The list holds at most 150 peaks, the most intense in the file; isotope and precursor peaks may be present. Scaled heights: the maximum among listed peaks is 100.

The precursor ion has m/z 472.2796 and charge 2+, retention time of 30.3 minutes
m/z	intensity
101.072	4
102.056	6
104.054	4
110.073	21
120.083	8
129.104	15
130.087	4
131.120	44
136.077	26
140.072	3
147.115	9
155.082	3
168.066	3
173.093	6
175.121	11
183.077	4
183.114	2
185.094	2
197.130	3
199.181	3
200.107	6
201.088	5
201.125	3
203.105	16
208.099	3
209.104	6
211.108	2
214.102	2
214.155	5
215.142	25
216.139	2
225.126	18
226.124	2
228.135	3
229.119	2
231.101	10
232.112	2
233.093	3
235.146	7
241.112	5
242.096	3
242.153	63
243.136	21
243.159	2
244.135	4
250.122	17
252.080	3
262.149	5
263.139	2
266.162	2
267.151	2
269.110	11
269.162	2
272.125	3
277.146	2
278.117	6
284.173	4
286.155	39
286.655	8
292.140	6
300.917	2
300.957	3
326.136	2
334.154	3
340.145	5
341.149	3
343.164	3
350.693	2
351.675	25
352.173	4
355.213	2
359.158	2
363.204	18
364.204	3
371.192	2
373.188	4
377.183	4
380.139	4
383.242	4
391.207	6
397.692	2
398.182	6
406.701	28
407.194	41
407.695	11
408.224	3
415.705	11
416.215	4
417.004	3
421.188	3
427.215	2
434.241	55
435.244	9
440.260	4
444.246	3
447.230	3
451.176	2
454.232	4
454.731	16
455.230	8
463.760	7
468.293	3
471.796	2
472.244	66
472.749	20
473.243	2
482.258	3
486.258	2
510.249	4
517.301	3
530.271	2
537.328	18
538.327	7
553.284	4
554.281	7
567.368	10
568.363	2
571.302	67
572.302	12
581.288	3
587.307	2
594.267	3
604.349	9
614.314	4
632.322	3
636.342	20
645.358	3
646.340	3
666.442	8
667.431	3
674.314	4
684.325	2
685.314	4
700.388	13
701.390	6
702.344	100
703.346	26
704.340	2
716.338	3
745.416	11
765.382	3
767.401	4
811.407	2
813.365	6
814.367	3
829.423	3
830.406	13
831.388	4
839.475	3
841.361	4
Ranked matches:
#1 NYVVIAHK (0.90)
Calculated mass: 942.5287 Da
Precursor mass error: +16.9 ppm
Matched intensity: 10%
Stretches of unproven order: N1-Y2
Peak labels:
136.077,immonium Y
110.073,immonium H
250.122,a2
129.104,y1-H2O
567.368,y5
147.115,y1
666.442,y6
463.760,p-NH3^2
278.117,b2
377.183,b3
130.087,y1-NH3
284.173,y2
468.293,y4
267.151,y2-NH3
266.162,y2-H2O
355.213,y3

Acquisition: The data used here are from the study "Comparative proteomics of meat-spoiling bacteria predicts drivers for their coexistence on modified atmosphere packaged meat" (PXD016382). Sample conditions: material: bacterial cells; medium: meat simulation medium; time: exponential growth phase. The digesting enzyme was trypsin. Spectra were acquired by HCD fragmentation; the instrument was Q Exactive HF-X.